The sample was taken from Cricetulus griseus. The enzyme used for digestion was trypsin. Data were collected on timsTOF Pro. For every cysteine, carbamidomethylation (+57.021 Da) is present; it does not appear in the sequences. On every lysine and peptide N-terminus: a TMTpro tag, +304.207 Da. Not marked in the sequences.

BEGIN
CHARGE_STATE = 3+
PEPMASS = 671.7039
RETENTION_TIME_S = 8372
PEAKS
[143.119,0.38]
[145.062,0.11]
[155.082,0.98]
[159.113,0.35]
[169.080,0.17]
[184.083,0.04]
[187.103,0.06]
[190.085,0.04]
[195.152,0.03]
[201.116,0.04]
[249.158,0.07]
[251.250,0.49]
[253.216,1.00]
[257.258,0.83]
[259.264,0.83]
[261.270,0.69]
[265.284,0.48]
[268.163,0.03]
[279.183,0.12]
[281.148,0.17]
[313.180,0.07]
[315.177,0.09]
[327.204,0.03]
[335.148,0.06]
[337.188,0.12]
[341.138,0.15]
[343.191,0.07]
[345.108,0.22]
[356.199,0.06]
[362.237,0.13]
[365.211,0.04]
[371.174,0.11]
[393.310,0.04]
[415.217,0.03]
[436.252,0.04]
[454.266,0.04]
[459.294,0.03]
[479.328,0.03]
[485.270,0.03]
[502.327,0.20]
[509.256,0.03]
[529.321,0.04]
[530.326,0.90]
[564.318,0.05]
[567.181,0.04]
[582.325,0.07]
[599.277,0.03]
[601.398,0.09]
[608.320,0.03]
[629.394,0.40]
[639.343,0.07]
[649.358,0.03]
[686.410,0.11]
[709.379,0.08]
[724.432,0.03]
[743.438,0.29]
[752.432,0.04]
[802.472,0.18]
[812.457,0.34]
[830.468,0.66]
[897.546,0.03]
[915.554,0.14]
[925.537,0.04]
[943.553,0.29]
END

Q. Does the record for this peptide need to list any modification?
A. No modification to report.

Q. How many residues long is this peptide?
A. 19 residues long.

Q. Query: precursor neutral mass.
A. 2012.090 Da, calculated as (m/z − 1.00728) × 3.

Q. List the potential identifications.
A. GPAVGGSLPGISVQGLEGN
Match confidence: 99%

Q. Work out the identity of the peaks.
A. 190.085: y2, 362.237: b1, 454.266: int. PGISV, 459.294: b2, 502.327: a3, 530.326: b3, 582.325: int. PGISVQ, 599.277: y6-H2O, 601.398: a4, 629.394: b4, 686.410: b5, 743.438: b6, 802.472: a7, 812.457: b7-H2O, 830.468: b7, 915.554: a8, 925.537: b8-H2O, 943.553: b8

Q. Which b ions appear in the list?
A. b1, b2, b3, b4, b5, b6, b7 and b8.

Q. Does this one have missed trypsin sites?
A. Zero.

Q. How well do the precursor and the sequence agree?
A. Theoretical m/z 671.7027; mass error +1.8 ppm.

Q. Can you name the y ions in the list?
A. y2.